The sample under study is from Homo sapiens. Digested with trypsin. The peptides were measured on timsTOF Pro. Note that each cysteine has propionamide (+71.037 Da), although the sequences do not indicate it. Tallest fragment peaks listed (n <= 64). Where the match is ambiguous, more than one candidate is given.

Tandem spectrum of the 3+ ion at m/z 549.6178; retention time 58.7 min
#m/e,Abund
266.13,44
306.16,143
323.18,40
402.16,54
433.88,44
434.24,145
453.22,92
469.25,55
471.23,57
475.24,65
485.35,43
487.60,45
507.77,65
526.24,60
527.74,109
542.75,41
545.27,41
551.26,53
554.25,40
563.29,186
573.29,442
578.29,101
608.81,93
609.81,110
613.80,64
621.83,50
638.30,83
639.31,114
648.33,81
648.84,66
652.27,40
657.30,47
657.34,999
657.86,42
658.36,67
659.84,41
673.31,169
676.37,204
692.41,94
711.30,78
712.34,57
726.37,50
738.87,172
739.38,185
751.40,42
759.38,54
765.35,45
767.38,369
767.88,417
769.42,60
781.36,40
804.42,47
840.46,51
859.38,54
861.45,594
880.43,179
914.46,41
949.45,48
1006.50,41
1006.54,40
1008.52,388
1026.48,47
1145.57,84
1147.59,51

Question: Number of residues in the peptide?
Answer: Residues: 14.

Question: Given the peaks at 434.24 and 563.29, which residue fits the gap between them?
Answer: That is a gap of 129.05, so it matches glutamate (E) (residue mass 129.04).

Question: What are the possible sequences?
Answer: LGYPAHFGQLECLK
Est. probability: 99%

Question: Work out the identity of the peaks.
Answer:
657.34 → y11^2
861.45 → y7
573.29 → y9^2
767.88 → y13^2 isotope
1008.52 → y8
767.38 → y13^2
676.37 → y5
563.29 → y4
739.38 → y12^2 isotope
738.87 → y12^2
434.24 → y3
306.16 → int. PAH
608.81 → y10^2
453.22 → int. PAHF
1145.57 → y9
638.30 → int. PAHFGQ
648.33 → y11-18^2
658.36 → y5-18
804.42 → y6
545.27 → y4-18

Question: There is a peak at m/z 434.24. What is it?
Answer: Ion y3 is the peak at m/z 434.24: the last 3 residues (CLK), charge 1+.

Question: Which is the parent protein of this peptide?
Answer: AP-1 complex subunit gamma-1 (AP1G1, O43747), residues 59 to 72.

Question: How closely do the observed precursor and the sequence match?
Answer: A theoretical m/z of 549.6168 puts the error at +1.8 ppm.